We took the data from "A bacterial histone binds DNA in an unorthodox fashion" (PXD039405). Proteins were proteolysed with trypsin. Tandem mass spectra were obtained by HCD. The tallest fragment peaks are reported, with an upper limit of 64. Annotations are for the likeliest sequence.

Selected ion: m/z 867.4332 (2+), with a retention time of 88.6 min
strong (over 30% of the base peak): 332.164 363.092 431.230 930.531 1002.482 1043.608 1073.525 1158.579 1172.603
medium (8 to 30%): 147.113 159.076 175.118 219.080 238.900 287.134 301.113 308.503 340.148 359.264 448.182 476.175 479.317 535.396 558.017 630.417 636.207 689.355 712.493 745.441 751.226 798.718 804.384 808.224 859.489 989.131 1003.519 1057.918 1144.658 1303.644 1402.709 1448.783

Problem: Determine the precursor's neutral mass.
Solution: With 1.00728 as the proton mass, (m/z − 1.00728) × 2 = 1732.852 Da.

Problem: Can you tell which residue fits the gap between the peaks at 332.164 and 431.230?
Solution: The residue mass of valine (V) is 99.068, which matches the gap of 99.066.

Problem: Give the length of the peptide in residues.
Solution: Residues: 15.

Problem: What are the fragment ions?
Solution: 147.113: y1, 219.080: b2, 332.164: b3, 431.230: b4, 689.355: y5, 804.384: y6, 1002.482: y8, 1073.525: y9, 1172.603: y10, 1303.644: y11, 1402.709: y12

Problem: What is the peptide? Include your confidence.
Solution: M[Oxidation]AIVMVAPTDHLYEK (confidence 99%)

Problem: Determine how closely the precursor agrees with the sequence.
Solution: The error is -0.6 ppm, given a calculated m/z of 867.4337.

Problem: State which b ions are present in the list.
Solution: b2, b3 and b4.

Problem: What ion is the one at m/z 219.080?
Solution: The signal at m/z 219.080 is annotated b2: the first 2 residues (MA), charge 1+.